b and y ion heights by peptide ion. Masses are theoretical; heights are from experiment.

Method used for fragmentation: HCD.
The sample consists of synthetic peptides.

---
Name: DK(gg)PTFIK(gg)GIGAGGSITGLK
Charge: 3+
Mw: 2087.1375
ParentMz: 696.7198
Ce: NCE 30
mz: [147.113, 317.218, 358.172, 418.266, 529.785, 531.350, 556.273, 558.296, 618.382, 636.867, 675.404, 693.409, 703.341, 732.425, 766.943, 803.462, 816.425, 860.484, 865.994, 973.568, 1030.589, 1058.563, 1115.584, 1272.727, 1385.811]
rel: [7, 7, 40, 11, 2, 3, 3, 3, 3, 15, 9, 4, 7, 37, 5, 21, 14, 100, 59, 12, 49, 4, 5, 12, 2]
ion: ["y1+", "y3+", "b2+", "y4+", "b7++", "y5+", "b4+", "b8++", "y6+", "y13++", "y7+", "y14++", "b5+", "y8+", "y15++", "y9+", "b6+", "y10+", "y17++", "y11+", "y12+", "b7+", "b8+", "y13+", "y14+"]

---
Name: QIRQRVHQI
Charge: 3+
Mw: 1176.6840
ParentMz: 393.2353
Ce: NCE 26
mz: [132.102, 242.150, 260.160, 341.709, 391.243, 459.773, 468.778, 523.802, 781.479]
rel: [5, 12, 3, 4, 3, 100, 4, 36, 1]
ion: ["y1+", "b2+", "y2+", "b5++", "b6++", "b7++", "y7++", "b8++", "b6+"]

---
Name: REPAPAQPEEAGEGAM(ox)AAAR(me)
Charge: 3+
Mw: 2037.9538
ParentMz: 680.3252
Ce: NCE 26
mz: [189.135, 260.172, 275.144, 276.150, 311.669, 331.209, 339.174, 375.698, 402.246, 432.206, 454.241, 467.724, 488.746, 549.281, 553.267, 588.786, 617.297, 620.318, 622.331, 645.293, 677.340, 681.818, 710.329, 750.389, 806.383, 863.404, 934.441, 976.485, 1063.484, 1105.527, 1176.564, 1192.526, 1233.586, 1289.579]
rel: [5, 7, 3, 9, 6, 6, 5, 9, 9, 3, 29, 4, 4, 9, 21, 16, 10, 7, 21, 68, 38, 7, 5, 100, 9, 31, 18, 10, 11, 8, 7, 3, 3, 20]
ion: ["y1+", "y2+", "y5++", "b5++", "b6++", "y3+", "y7++", "b7++", "y4+", "y9++", "b4+", "y10++", "b9++", "y5+", "b10++", "b11++", "b12++", "y6+", "b6+", "y13++", "y7+", "b13++", "b14++", "b7+", "y8+", "y9+", "y10+", "b9+", "y11+", "b10+", "b11+", "y12+", "b12+", "y13+"]

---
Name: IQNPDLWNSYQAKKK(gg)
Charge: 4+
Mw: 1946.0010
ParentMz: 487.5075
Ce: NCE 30
mz: [242.150, 261.156, 356.193, 358.724, 389.251, 422.891, 440.256, 453.246, 483.772, 517.346, 531.279, 540.793, 568.273, 588.383, 611.980, 633.833, 681.357, 690.375, 716.441, 747.889, 796.415, 879.505, 966.537, 1080.580]
rel: [25, 11, 31, 2, 9, 1, 12, 5, 37, 8, 3, 100, 30, 18, 6, 49, 20, 11, 11, 3, 1, 8, 6, 3]
ion: ["b2+", "y1+", "b3+", "y5++", "y2+", "y9+++", "y6++", "b4+", "y7++", "y3+", "y12+++", "y8++", "b5+", "y4+", "y14+++", "y9++", "b6+", "y10++", "y5+", "y11++", "y12++", "y6+", "y7+", "y8+"]